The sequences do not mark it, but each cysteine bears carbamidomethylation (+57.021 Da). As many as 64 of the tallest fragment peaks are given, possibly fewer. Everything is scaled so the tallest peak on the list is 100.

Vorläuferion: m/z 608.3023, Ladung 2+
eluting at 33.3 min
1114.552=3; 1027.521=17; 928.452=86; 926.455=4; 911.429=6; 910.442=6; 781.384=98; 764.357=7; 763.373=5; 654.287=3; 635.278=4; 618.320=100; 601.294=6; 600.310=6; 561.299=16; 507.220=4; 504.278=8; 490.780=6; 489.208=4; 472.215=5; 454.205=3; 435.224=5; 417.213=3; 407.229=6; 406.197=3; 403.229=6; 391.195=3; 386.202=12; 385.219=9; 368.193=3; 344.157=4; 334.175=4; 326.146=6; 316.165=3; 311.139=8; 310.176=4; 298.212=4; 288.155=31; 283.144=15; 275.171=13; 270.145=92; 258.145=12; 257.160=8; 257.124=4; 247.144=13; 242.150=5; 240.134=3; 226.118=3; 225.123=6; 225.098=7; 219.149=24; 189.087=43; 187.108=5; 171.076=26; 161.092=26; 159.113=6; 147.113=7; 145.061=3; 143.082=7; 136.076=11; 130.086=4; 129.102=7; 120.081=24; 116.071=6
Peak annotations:
- 147.113: y1
- 275.171: y2
- 403.229: y3
- 504.278: y4
- 561.299: y5
- 618.320: y6
- 781.384: y7
- 391.195: y7++
- 928.452: y8
- 1027.521: y9
- 1114.552: y10
- 189.087: b2
- 288.155: b3
- 435.224: b4
- 129.102: y1-H2O
- 130.086: y1-NH3
- 257.160: y2-H2O
- 258.145: y2-NH3
- 385.219: y3-H2O
- 386.202: y3-NH3
- 600.310: y6-H2O
- 601.294: y6-NH3
- 763.373: y7-H2O
- 764.357: y7-NH3
- 910.442: y8-H2O
- 911.429: y8-NH3
- 171.076: b2-H2O
- 270.145: b3-H2O
- 417.213: b4-H2O
- 161.092: a2
- 407.229: a4
- 159.113: internal-SV-CO
- 187.108: internal-SV
- 219.149: internal-VF-CO
- 247.144: internal-VF
- 257.124: internal-QQ
- 283.144: internal-FY-CO
- 311.139: internal-FY
- 316.165: internal-SVF-H2O
- 334.175: internal-SVF
- 344.157: internal-GGTQ
- 120.081: immonium F
- 136.076: immonium Y
Putative peptide: TSVFYGGTQQK, probability 0.99
Theoretical neutral mass: 1214.5932 Da
Precursor error: -2.6 ppm
Stretches of unproven order: none

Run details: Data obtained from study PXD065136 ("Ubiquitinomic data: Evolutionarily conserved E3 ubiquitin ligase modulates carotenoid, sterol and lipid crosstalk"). Organism(s): Phaffia rhodozyma. Conditions of this sample: strain: CBS 6938; material: cells; time: 12 h culture; extract: K-ε-GG ubiquitin remnant peptide enrichment. Peptides were produced with trypsin as the protease. The instrument was Q Exactive HF-X, and the fragmentation method was HCD.